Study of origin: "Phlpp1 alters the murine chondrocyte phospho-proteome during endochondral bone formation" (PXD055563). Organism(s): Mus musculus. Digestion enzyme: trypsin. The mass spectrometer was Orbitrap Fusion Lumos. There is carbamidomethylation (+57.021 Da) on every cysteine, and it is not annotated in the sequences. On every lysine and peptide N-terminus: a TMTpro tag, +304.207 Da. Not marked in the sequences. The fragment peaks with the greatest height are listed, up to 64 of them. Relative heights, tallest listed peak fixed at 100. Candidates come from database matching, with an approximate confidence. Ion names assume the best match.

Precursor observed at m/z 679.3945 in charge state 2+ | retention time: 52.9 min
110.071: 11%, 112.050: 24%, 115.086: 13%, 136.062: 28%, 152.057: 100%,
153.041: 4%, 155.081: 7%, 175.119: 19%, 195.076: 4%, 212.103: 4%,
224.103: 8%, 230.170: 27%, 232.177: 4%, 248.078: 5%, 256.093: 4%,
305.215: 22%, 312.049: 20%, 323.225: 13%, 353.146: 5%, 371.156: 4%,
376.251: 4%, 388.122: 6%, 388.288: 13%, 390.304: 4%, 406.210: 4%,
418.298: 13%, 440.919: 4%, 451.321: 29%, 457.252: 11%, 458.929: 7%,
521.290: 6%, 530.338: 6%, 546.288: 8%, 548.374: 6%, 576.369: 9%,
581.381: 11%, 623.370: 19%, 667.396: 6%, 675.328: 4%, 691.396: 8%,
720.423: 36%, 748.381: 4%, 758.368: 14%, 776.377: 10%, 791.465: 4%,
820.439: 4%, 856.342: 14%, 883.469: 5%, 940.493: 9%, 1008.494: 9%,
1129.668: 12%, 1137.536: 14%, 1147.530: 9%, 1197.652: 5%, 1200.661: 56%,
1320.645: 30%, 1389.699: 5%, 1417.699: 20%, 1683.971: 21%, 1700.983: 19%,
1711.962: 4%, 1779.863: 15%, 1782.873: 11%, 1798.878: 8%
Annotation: 451.321 [y(1)+ +K], 667.396 [y(3)+ +ES], 883.469 [y(5)+ +TD], 940.493 [y(6)+ +G], 418.298 [b(1)+ +L], 576.369 [b(3)+ +GT], 691.396 [b(4)+ +D], 820.439 [b(5)+ +E], 390.304 [a(1)+], 548.374 [a(3)+], 305.215 [tag ion]
Potential peptides: {"LGTDESK": "90%"}
PTMs: only the fixed ones
Precursor error: -0.1 ppm
Intensity explained: 14%
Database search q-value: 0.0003
Protein: Annexin A11 (Anxa11, P97384)
Residues: 370-376
Protein's organism: Mus musculus
Observed mass: 1356.774 Da